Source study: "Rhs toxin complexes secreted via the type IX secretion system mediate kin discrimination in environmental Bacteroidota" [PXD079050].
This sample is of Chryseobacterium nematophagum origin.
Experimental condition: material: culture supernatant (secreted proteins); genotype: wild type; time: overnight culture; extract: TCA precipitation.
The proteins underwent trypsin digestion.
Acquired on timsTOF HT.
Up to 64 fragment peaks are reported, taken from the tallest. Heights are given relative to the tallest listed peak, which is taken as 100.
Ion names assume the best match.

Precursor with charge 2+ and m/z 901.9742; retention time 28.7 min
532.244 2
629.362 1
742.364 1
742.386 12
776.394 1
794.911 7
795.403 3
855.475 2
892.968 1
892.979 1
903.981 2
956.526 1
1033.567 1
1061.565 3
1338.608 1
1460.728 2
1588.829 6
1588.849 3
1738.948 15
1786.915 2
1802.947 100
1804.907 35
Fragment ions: 532.244 (y5) | 742.386 (y7) | 855.475 (y8) | 956.526 (y9) | 1460.728 (y14) | 1588.829 (y15) | 794.911 (y15++) | 629.362 (b6) | 776.394 (b7) | 1061.565 (b10) | 1033.567 (a10) | 892.968 (precursor-H2O++) | 1802.947 (precursor)
Top candidate: TIKTGQM[Oxidation]ATIPIGDQGR, confident, 99%
Molecular formula: C75H131N23O26S; Calculated monoisotopic mass: 1801.9356 Da; Error: -1.0 ppm; Explained intensity: 69%; Bonds covered: 8 of 16; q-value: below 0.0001